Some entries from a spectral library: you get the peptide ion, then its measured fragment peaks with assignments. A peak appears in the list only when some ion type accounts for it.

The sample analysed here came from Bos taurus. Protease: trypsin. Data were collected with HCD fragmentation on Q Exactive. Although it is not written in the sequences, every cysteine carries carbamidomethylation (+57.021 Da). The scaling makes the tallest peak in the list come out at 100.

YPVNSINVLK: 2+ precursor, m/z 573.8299
147.1130 25 y1
169.1337 40 PV-28 internal
197.1287 22 PV internal
201.1235 4 SI internal
214.1182 4 VN internal
233.1285 33 a2
260.1968 18 y2
261.1239 34 b2
311.1714 11 PVN internal
315.1675 5 NSI internal
327.2034 3 INV internal
359.2648 5 y3
360.1917 7 b3
398.2046 4 PVNS internal
414.2361 4 VNSI internal
429.2110 5 NSIN internal
473.3091 13 y4
483.2955 3 y9-18^2
483.7861 8 y9-17^2
492.2988 100 y9^2
565.3181 8 precursor-17^2
586.3932 6 y5
625.3323 7 PVNSIN internal
673.4273 24 y6
769.4503 3 y7-18
770.4429 6 y7-17
787.4681 88 y7
886.5368 68 y8
983.5899 24 y9
1000.5539 3 b9
Posterior probability: 0.99